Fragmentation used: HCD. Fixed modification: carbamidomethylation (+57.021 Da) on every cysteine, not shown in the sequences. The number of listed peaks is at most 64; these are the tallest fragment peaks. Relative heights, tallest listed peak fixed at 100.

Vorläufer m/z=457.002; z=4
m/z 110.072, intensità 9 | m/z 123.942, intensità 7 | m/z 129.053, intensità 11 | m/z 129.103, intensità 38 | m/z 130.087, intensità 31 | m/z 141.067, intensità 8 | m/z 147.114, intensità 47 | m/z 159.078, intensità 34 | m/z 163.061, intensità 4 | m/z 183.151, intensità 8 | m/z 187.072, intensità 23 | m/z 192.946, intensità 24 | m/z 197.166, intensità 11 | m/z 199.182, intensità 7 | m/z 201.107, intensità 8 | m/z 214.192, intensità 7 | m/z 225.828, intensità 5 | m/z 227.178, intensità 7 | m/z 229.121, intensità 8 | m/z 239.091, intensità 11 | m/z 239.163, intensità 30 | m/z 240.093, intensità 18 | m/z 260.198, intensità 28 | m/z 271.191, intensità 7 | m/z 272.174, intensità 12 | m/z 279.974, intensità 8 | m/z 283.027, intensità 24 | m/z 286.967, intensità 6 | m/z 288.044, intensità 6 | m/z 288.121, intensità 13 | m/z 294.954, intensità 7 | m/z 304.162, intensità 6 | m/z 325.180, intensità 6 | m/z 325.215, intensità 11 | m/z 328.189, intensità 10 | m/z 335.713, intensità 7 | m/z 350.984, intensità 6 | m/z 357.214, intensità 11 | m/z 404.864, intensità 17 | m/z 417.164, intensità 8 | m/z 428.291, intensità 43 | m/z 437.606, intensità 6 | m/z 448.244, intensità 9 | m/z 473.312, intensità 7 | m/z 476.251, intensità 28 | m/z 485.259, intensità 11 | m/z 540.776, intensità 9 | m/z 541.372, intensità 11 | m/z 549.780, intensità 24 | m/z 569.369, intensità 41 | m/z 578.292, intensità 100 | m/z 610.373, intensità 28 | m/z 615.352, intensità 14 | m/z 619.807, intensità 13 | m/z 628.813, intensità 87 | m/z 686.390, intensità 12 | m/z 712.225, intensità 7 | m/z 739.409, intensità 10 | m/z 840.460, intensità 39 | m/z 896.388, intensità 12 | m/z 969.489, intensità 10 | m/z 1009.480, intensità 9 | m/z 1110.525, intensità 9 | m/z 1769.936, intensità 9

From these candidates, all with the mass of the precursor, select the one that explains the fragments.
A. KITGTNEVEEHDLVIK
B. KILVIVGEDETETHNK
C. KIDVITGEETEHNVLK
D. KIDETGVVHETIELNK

Chosen: C (KIDVITGEETEHNVLK).

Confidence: firm, 99%
Ion assignments: immonium H at 110.072, y_1-H2O at 129.103, y_1-NH3 at 130.087, internal TG-H2O at 141.067, y_1 at 147.114, internal TG at 159.078, internal GE at 187.072, a_2 at 214.192, internal ID at 229.121, y_2 at 260.198, internal TGE at 288.121, internal IDV at 328.189, b_6^2 at 335.713, b_3 at 357.214, internal TGEE at 417.164, y_4 at 473.312, y_8-H2O^2 at 476.251, y_8^2 at 485.259, y_9-H2O^2 at 540.776, a_5 at 541.372, y_9^2 at 549.780, b_5 at 569.369, y_10^2 at 578.292, y_5 at 610.373, y_11-H2O^2 at 619.807, y_11^2 at 628.813, y_6 at 739.409, y_7 at 840.460, y_8 at 969.489